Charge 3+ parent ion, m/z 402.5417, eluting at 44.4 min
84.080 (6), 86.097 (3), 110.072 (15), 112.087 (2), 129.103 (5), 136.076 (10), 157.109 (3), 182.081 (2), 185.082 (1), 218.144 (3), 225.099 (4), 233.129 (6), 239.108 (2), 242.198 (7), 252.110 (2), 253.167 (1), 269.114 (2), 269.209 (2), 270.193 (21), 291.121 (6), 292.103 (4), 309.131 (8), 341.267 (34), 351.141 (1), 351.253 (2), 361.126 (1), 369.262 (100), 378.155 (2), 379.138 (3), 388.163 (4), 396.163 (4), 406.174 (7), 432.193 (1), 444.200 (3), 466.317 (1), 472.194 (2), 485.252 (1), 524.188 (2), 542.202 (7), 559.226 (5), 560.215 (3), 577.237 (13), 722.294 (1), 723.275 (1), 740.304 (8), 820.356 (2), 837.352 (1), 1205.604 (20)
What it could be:
#1 RLVPYGNHSY [near certain]
Formula: C55H80N16O15 | Theoretical neutral mass: 1204.5989 Da | Mass error: +3.6 ppm | Backbone bonds with an ion: 7 of 9 | Source protein: Beclin-1 (BECN1, Q14457) | Protein's organism: Homo sapiens | Observed mass: 1204.603 Da
Interpreted peaks: 86.097 is immonium L/I, 110.072 is immonium H, 112.087 is immonium R-NH3, 136.076 is immonium Y, 182.081 is y1+, 225.099 is HS internal, 242.198 is a2+, 252.110 is NH internal, 253.167 is b2-NH3+, 269.114 is y2+, 270.193 is b2+, 309.131 is GNH internal, 341.267 is a3+, 351.253 is b3-H2O+, 369.262 is b3+, 388.163 is y3-H2O+, 396.163 is GNHS internal, 406.174 is y3+, 466.317 is b4+, 472.194 is YGNH internal, 559.226 is y5-H2O+, 560.215 is y5-NH3+, 577.237 is y5+, 722.294 is y6-H2O+, 723.275 is y6-NH3+, 740.304 is y6+, 837.352 is y7+, 1205.604 is precursor+

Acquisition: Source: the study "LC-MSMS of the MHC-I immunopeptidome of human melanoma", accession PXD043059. The analysed material came from Homo sapiens. Sample conditions: extract: MHC class I immunoprecipitated peptides. The analysis was done without digesting the sample with a protease. Run on orbitrap.